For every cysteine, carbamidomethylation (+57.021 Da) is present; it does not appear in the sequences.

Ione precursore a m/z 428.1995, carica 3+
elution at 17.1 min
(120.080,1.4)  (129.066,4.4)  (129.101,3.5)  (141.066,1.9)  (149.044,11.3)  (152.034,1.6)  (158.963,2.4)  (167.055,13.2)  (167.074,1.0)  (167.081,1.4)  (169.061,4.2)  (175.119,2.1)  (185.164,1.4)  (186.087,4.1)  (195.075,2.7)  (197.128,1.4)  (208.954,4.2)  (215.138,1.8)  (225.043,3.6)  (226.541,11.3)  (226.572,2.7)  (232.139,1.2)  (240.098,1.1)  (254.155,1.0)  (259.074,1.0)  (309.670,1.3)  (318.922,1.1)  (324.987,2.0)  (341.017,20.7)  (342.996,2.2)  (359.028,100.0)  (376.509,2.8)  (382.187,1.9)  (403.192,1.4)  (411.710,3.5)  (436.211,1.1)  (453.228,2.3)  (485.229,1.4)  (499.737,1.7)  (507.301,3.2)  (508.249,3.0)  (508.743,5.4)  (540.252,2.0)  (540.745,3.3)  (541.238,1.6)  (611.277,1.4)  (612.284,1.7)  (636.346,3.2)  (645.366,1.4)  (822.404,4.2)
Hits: {"GQQM[+15.9949]GEEFRGK": "high, 90%"}
Modified residues: oxidation on M4; Elemental formula: C52H83N17O19S; Mass error: -0.4 ppm; Measured neutral mass: 1281.577 Da
Ion assignments: y7 at 822.404 | b2-NH3 at 169.061 | b2 at 186.087 | y1-H2O at 129.101 | y7^2 at 411.710 | y9-NH3^2 at 540.745 | y5 at 636.346 | y4 at 507.301 | y8-CH4SO^2 at 453.228 | y9-H2O^2 at 540.252 | Imm-F at 120.080 | y7-NH3^2 at 403.192 | y8^2 at 485.229 | y5-H2O^2 at 309.670 | y4^2 at 254.155

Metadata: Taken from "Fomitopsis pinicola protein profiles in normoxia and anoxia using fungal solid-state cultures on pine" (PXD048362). Taxonomy: Fomitopsis pinicola. Peptides were produced with trypsin as the protease. Measured on Orbitrap Exploris 480.